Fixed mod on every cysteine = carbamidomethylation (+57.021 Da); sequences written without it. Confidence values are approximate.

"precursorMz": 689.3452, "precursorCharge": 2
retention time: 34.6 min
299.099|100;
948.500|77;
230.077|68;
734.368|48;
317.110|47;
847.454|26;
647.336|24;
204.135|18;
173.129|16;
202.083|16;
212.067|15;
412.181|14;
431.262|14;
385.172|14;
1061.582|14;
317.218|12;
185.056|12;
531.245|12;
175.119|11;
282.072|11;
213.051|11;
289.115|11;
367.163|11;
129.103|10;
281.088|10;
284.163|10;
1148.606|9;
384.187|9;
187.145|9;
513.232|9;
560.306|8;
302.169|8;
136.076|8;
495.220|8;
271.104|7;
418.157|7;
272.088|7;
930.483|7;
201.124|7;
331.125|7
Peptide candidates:
* DNSITLSSENLGK (0.99)
Modified residues: none
Formula: C56H96N16O24
Intensity explained: 83%
Residues whose order the peaks leave open: D1-N2, G12-K13
Identified fragments:
| m/z | ion |
|---|---|
| 204.135 | y2 |
| 317.218 | y3 |
| 431.262 | y4 |
| 560.306 | y5 |
| 647.336 | y6 |
| 734.368 | y7 |
| 847.454 | y8 |
| 948.500 | y9 |
| 1061.582 | y10 |
| 230.077 | b2 |
| 317.110 | b3 |
| 531.245 | b5 |
| 129.103 | y1-H2O |
| 930.483 | y9-H2O |
| 212.067 | b2-H2O |
| 213.051 | b2-NH3 |
| 299.099 | b3-H2O |
| 412.181 | b4-H2O |
| 513.232 | b5-H2O |
| 202.083 | a2 |
| 289.115 | a3 |
| 173.129 | int(SI-CO) |
| 201.124 | int(SI) |
| 284.163 | int(SIT-H2O) |
| 302.169 | int(SIT) |
| 331.125 | int(SEN) |
| 418.157 | int(SSEN) |

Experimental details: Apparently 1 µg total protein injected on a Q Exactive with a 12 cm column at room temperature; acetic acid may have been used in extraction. Digest: trypsin. Precursor fragmentation: HCD.